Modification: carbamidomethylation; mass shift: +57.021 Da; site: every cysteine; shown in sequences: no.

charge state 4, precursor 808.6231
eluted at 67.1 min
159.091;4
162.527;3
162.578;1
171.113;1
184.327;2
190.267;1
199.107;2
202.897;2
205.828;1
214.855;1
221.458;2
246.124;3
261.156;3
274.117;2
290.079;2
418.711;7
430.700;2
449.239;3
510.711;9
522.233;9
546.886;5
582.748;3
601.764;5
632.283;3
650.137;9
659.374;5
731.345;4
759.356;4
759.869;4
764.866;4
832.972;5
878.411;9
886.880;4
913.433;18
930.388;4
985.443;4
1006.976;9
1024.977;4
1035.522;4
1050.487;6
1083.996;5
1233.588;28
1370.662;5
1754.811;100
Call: EHEHVVECISWAPESAHPTISEATGSENK [90%]
Molecular formula: C137H207N39O50S
Calculated monoisotopic mass: 3230.4575 Da
Precursor mass error: +1.8 ppm
Marked peaks: [(1754.811, "y17"), (1233.588, "y12"), (913.433, "y18^2"), (510.711, "b8^2"), (522.233, "internal PESAH"), (1370.662, "y13"), (601.764, "b10-H2O^2"), (731.345, "b6"), (764.866, "y15^2"), (159.091, "Imm-W"), (886.880, "b15-H2O^2"), (261.156, "y2"), (632.283, "b5"), (246.124, "internal SW-CO"), (274.117, "internal SW"), (199.107, "internal PT"), (430.700, "b7^2"), (290.079, "internal EC"), (171.113, "internal PT-CO")]

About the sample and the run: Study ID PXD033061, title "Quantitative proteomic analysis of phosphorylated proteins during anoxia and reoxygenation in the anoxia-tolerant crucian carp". Source organism: Carassius carassius. Recorded for this sample: material: brain; extract: phosphopeptides (TiO2 enrichment). Enzyme: trypsin. Acquisition instrument: Q Exactive.